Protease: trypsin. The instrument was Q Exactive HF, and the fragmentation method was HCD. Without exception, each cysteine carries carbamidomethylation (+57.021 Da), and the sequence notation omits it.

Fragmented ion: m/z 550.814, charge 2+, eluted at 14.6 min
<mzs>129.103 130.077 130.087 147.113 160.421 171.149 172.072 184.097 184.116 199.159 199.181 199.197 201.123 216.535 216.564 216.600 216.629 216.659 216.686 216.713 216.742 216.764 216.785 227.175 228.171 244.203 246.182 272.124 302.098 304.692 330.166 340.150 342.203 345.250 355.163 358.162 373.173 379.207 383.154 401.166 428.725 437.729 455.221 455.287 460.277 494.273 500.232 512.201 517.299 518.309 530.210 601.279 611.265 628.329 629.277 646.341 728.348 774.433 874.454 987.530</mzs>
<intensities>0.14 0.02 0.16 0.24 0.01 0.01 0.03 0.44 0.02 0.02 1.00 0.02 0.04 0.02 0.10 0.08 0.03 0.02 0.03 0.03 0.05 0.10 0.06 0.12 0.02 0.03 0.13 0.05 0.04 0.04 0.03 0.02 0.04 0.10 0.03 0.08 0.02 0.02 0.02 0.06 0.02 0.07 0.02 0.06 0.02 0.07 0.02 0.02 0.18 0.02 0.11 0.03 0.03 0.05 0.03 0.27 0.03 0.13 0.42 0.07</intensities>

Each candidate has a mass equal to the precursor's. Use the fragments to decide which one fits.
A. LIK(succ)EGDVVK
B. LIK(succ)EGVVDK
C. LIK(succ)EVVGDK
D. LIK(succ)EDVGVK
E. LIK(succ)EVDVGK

A
Ion matches (b and y): 12 for A, 10 for B, 10 for C, 10 for D and 10 for E.

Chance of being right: 99%
Peak assignments: {"199.181": "a2", "874.454": "y7", "646.341": "y6", "147.113": "y1", "517.299": "y5", "130.087": "y1-17", "129.103": "y1-18", "246.182": "y2", "227.175": "b2", "530.210": "internal K(succ)EGD", "345.250": "y3", "358.162": "internal K(succ)E", "437.729": "y7^2+", "987.530": "y8", "494.273": "y8^2+", "455.287": "b3", "401.166": "internal EGDV", "628.329": "y6-18", "272.124": "internal GDV", "342.203": "internal IK(succ)", "302.098": "internal EGD", "330.166": "internal K(succ)E-28", "228.171": "y2-18", "340.150": "internal K(succ)E-18", "428.725": "y7-18^2+", "460.277": "y4"}